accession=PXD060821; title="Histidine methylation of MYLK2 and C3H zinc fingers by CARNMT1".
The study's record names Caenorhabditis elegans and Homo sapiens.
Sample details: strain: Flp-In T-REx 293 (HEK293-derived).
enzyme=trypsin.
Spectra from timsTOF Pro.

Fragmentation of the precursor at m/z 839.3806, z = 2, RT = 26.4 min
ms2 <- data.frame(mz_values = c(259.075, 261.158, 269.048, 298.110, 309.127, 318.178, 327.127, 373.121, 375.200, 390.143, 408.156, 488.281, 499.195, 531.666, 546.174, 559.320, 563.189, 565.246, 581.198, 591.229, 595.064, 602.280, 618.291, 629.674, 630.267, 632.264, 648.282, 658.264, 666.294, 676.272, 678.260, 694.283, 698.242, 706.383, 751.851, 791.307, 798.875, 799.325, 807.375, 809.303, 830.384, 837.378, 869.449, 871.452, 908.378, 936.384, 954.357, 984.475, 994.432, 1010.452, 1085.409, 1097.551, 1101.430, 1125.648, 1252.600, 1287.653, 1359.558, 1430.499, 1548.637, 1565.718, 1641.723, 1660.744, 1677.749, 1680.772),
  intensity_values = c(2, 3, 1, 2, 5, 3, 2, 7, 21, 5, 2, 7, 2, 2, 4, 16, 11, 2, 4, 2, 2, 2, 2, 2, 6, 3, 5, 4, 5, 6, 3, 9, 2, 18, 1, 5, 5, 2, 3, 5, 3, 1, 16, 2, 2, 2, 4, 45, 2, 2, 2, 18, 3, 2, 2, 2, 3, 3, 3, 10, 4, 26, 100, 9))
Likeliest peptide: EM[Oxidation]NW[Trp->Kynurenin]LDYFALGGNK
Probability correct: 90%
Modified residues: oxidation on M2 and oxidation to kynurenine on W4; Chemical formula: C75H108N18O24S; Theoretical neutral mass: 1676.7505 Da; Precursor mass error: -2.3 ppm; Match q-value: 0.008; Neutral mass: 1676.747 Da
Peak annotations: 261.158 = y2; 318.178 = y3; 375.200 = y4; 488.281 = y5; 559.320 = y6; 706.383 = y7; 869.449 = y8; 984.475 = y9; 1097.551 = y10; 1287.653 = y11; 581.198 = b4; 694.283 = b5; 809.303 = b6; 259.075 = b2-18; 327.127 = b3-64; 373.121 = b3-18; 563.189 = b4-18; 676.272 = b5-18; 791.307 = b6-18; 908.378 = b7-64; 954.357 = b7-18; 1101.430 = b8-18; 666.294 = a5; 807.375 = p-64(2+); 830.384 = p-18(2+); 1677.749 = p; 565.246 = internal-M[Oxidation]NW[Trp->Kynurenin]L